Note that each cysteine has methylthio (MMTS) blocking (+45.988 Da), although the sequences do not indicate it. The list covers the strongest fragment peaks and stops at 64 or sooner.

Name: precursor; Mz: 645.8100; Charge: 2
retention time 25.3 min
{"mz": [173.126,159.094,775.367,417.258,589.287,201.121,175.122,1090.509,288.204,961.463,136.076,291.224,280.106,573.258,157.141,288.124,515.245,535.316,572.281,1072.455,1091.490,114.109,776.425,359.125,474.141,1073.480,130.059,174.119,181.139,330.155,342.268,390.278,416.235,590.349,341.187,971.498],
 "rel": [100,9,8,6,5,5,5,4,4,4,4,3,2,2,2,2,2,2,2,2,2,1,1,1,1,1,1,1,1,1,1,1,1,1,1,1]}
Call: TVEWWGDEIR [firm, 99%]
Formula: C59H83N15O18 | Precursor mass error: +1.1 ppm | Intensity explained: 82% | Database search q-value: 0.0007 | Source protein: Glycoside hydrolase, family 31 (COLO4_07916, A0A1R3KI75) | Position in protein: 434-443 | Species: Corchorus olitorius
Matched peaks:
* 159.09 = immonium W
* 173.13 = a2
* 175.12 = y1
* 201.12 = b2
* 288.20 = y2
* 330.16 = b3
* 417.26 = y3
* 515.25 = y4-NH3
* 572.28 = y5-NH3
* 589.29 = y5
* 775.37 = y6
* 961.46 = y7
* 1072.46 = y8-H2O
* 1073.48 = y8-NH3
* 1090.51 = y8

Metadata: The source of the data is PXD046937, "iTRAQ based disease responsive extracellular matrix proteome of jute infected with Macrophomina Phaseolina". Organism(s): Corchorus olitorius. Sample conditions: run type: fraction series; material: seedling extracellular matrix; extract: CaCl2-extracted cell wall proteins; itraq mix: uninfected control (114), Macrophomina phaseolina infected 24 h (115), 48 h (116), 96 h (117); fraction: SCX fraction 8. Digested with trypsin. Which instrument? TripleTOF 6600.